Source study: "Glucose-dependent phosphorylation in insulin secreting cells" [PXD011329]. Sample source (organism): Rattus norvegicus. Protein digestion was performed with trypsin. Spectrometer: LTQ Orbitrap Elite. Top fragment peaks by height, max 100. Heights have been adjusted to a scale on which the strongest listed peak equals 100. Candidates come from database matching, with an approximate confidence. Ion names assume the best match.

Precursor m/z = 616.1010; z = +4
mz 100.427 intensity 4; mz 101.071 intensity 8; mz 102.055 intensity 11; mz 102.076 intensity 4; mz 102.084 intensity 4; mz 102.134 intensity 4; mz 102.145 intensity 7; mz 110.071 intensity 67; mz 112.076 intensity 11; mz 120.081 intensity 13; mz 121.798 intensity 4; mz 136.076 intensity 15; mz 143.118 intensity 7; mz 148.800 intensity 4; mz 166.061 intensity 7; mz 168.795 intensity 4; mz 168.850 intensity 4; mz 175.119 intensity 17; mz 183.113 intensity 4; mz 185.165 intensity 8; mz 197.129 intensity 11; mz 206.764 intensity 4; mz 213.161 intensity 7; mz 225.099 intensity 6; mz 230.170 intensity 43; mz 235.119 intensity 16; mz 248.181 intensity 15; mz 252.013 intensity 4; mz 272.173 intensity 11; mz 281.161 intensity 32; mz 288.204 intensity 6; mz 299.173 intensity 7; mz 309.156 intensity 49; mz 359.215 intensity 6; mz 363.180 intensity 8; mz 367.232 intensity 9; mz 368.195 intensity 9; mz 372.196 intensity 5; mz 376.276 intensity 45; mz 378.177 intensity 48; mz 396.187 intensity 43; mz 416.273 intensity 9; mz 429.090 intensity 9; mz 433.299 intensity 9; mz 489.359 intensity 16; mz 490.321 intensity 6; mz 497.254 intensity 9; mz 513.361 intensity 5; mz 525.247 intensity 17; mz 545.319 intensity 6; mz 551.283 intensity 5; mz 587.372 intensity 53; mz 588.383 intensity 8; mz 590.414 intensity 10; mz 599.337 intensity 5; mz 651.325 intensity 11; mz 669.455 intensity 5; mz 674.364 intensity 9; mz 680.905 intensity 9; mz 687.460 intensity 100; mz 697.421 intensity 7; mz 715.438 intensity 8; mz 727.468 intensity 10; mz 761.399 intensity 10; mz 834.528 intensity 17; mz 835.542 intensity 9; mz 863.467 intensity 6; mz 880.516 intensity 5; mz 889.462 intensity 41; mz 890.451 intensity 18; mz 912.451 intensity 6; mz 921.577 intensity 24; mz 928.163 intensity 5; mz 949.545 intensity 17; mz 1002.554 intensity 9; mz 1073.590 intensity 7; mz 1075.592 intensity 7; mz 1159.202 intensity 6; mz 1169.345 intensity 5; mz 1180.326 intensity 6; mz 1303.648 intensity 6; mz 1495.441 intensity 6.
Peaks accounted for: 101.07 imm(Q); 102.06 imm(E); 110.07 imm(H); 230.17 intact tag; 299.17 internal GLQ; 363.18 internal PHQ; 376.28 y1+; 416.27 b2+; 433.30 y2+; 490.32 y3+; 545.32 b3+; 587.37 y4+; 674.36 b4+; 680.91 y11++; 715.44 y5+; 761.40 b5+; 889.46 b7+; 949.55 y7+; 1002.55 b8+
Best match: [TMT6plex]-SVEESAGLVGLQLPHQPGGK[TMT6plex]
Est. probability: 99%
Molecular formula: C103[13C]8H183N27[15N]2O33
Mass error: +0.3 ppm
Cleavages seen: 13 of 19
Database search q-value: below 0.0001
Taxon: Rattus norvegicus
Observed mass: 2460.375 Da